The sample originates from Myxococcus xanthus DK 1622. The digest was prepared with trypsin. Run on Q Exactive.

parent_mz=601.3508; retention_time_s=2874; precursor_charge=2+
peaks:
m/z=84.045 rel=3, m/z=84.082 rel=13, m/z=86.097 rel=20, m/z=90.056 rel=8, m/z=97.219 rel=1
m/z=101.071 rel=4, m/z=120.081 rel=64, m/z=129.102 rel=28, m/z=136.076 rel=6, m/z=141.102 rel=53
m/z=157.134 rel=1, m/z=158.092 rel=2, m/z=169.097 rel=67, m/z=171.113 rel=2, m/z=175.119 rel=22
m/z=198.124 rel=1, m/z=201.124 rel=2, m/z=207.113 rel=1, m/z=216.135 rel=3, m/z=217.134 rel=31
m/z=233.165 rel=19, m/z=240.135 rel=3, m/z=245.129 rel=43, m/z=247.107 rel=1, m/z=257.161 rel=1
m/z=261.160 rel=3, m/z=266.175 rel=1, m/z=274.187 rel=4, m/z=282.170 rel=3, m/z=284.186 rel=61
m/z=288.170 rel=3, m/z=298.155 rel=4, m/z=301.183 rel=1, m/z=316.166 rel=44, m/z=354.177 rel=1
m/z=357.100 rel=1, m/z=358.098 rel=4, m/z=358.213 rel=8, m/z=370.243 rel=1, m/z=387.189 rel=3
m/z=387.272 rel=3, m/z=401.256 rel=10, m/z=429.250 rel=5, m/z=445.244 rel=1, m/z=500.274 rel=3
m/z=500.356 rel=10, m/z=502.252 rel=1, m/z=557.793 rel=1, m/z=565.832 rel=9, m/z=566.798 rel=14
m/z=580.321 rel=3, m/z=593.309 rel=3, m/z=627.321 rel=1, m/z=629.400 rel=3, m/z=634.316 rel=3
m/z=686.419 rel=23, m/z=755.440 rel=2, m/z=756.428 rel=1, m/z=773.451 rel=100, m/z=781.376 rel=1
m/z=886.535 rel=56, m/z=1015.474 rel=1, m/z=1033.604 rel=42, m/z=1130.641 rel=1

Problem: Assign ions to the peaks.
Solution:
- 175.12: y1
- 274.19: y2
- 387.27: y3
- 500.36: y4
- 629.40: y5
- 686.42: y6
- 773.45: y7
- 886.54: y8
- 1033.60: y9
- 565.83: y10^2
- 169.10: b2
- 316.17: b3
- 429.25: b4
- 158.09: y1-NH3
- 257.16: y2-NH3
- 370.24: y3-NH3
- 755.44: y7-H2O
- 756.43: y7-NH3
- 298.16: b3-H2O
- 141.10: a2
- 288.17: a3
- 401.26: a4
- 201.12: int IS
- 217.13: int PF-CO
- 233.17: int FI-CO
- 245.13: int PF
- 261.16: int FI
- 358.21: int PFI
- 387.19: int ISGE
- 445.24: int PFIS
- 84.05: E-H2O immonium
- 86.10: L/I immonium
- 120.08: F immonium

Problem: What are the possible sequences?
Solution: APFISGELLVR
Probability correct: 0.99

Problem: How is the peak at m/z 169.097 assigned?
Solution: That's b2 at m/z 169.097, in other words the first 2 residues (AP), charge 1+.

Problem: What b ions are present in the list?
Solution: b2, b3 and b4.

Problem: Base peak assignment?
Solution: That's y7 at m/z 773.451, in other words the last 7 residues (SGELLVR), charge 1+.